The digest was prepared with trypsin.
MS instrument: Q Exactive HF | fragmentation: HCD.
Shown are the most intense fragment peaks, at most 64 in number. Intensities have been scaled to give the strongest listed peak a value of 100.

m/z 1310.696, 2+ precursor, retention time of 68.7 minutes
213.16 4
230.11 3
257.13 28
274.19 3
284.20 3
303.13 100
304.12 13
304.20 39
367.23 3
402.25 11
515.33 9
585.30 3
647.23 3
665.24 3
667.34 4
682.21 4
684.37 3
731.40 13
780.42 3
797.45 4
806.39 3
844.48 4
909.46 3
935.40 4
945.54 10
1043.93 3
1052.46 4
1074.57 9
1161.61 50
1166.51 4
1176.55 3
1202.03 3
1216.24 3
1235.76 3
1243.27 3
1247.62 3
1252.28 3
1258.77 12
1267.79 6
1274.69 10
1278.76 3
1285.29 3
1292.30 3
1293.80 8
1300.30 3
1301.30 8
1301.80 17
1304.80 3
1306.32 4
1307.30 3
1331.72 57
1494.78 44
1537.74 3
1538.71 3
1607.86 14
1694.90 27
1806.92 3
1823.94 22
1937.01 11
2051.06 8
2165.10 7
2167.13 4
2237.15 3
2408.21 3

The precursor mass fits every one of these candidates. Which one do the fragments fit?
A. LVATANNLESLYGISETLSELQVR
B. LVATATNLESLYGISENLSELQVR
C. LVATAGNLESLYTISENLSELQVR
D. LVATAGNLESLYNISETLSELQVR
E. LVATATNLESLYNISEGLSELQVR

Choice A, LVATANNLESLYGISETLSELQVR.

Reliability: 0.99
What each peak is: b2 213.16, y2 274.19, b3 284.20, b4-H2O 367.23, y3 402.25, y4 515.33, b7-NH3 667.34, b7 684.37, y6 731.40, b8-NH3 780.42, b8 797.45, y7 844.48, b9-NH3 909.46, y8 945.54, y9 1074.57, y10 1161.61, y11 1274.69, y12 1331.72, y13 1494.78, y14 1607.86, y15 1694.90, y16-NH3 1806.92, y16 1823.94, y17 1937.01, y18 2051.06, y19 2165.10, y22 2408.21